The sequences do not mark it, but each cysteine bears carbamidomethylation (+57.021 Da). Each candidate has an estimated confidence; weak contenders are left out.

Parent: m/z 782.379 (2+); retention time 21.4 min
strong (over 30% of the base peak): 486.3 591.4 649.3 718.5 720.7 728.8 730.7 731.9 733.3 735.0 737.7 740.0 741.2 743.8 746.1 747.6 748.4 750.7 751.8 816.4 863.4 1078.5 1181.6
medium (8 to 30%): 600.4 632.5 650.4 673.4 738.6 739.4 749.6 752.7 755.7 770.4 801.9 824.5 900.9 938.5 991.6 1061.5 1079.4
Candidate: [Gln->pyro-Glu]-QTAVNENSHNPNKK [90%]
PTMs: cyclisation to pyroglutamate on the N-terminus; Molecular formula: C64H102N22O24; Explained intensity: 18%; Bond coverage: 5 of 13; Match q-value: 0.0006; From protein: 40S ribosomal protein S11 (TCDM_13980, V5BHG4); Taxon: Trypanosoma cruzi
Peak assignments:
y4 486.3
y5 600.4
y7 824.5
y8 938.5
y10 1181.6
y10++ 591.4
b10 1078.5
b10-NH3 1061.5
b10 M+1 1079.4

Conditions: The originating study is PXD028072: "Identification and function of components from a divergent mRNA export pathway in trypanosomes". The sample originates from Trypanosoma cruzi Dm28c. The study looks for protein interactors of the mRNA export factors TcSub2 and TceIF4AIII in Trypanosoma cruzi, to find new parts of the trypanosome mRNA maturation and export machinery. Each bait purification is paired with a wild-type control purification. The sample: strain: Dm28c; genotype: wild type. Enzymatic digestion was performed using trypsin. Note that the instrument was LTQ Orbitrap XL ETD. Fragment m/z values are accurate only to about 0.5.